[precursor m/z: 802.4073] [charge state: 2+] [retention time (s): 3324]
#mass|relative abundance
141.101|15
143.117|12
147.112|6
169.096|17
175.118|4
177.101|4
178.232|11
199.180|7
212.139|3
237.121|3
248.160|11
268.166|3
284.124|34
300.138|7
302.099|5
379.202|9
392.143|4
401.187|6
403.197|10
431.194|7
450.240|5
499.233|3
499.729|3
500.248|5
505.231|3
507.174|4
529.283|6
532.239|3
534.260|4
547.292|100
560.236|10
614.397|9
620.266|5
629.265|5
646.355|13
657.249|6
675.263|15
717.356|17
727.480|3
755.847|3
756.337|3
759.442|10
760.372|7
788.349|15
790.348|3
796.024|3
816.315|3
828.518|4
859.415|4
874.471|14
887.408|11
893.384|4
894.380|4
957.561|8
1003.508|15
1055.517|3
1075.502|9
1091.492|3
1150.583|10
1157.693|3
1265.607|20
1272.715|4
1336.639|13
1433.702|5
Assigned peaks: internal-PA-CO = 141.101; a2 = 143.117; y1 = 147.112; internal-PA = 169.096; y2 = 248.160; b3 = 268.166; internal-PAD = 284.124; internal-PAM = 300.138; y3 = 379.202; internal-DFE = 392.143; internal-PAMT = 401.187; internal-PADF = 431.194; y4 = 450.240; internal-FEDL = 505.231; internal-DFED = 507.174; y5-H2O = 529.283; y5 = 547.292; internal-PADFE = 560.236; y6 = 646.355; internal-PADFED = 675.263; y13^2+ = 717.356; y7 = 759.442; y8 = 874.471; y9 = 1003.508; y10 = 1150.583; y11 = 1265.607; y12 = 1336.639; y13 = 1433.702
Matches:
#1 GIPADFEDLVPAMTK [very strong]
Mods: none
Chemical formula: C72H114N16O23S
Error: +2.3 ppm
Intensity explained: 68%
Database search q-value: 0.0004
From protein: Ferredoxin--nitrite reductase, chloroplastic (NiR, A0AAT9H848)
Precursor neutral mass: 1602.800 Da
Stretches of unproven order: G1-I2
Apparently also in the isolation window: LITYGVLAGDKDSIETIGIIGVR/3 at m/z 801.79, with y1 = 175.118; y6 = 614.397; y7 = 727.480; y11 = 1157.693; y12 = 1272.715

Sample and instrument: The analysed material came from Pyropia haitanensis. Conditions of this sample: material: thalli; treatment: desiccation to 5% relative water content. Protease for the digest: trypsin. Precursors were fragmented using HCD; instrument: Orbitrap Fusion Lumos.